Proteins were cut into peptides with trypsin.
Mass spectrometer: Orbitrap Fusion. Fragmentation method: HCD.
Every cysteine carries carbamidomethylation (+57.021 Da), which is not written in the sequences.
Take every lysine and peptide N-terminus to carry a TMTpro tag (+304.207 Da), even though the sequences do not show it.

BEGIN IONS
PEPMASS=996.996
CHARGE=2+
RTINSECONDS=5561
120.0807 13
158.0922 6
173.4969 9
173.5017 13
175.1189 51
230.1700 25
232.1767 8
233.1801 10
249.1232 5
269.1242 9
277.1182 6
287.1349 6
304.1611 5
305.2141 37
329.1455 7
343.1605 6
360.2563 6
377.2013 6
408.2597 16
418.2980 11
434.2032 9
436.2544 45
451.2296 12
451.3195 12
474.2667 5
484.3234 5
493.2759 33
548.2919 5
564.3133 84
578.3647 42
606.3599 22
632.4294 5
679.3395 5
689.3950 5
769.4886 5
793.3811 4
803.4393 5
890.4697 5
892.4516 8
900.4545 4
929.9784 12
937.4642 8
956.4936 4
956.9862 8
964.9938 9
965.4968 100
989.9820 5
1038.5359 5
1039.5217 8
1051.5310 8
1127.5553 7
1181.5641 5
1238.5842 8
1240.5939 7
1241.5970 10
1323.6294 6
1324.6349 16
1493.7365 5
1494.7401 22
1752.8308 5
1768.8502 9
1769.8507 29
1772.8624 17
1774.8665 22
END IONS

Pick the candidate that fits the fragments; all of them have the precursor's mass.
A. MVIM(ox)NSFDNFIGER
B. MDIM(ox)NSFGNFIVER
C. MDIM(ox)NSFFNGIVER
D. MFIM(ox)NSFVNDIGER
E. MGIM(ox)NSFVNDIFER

MGIM(ox)NSFVNDIFER (E).

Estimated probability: 99%
Annotated peaks: 175.1189 -> y1; 304.1611 -> y2; 451.2296 -> y3; 564.3133 -> y4; 679.3395 -> y5; 793.3811 -> y6; 892.4516 -> y7; 1039.5217 -> y8; 1240.5939 -> y10; 436.2544 -> b1; 493.2759 -> b2; 606.3599 -> b3; 158.0922 -> y1-NH3; 287.1349 -> y2-NH3; 434.2032 -> y3-NH3; 1323.6294 -> y11-CH4SO; 1493.7365 -> y13-CH4SO; 689.3950 -> b4-CH4SO; 803.4393 -> b5-CH4SO; 890.4697 -> b6-CH4SO; 408.2597 -> a1; 578.3647 -> a3; 964.9938 -> p-CH4SO++; 249.1232 -> FE-CO internal; 277.1182 -> FE internal; 329.1455 -> VND internal; 343.1605 -> NDI internal; 120.0807 -> F immonium; 305.2141 -> cleaved tag; 1241.5970 -> y10 iso1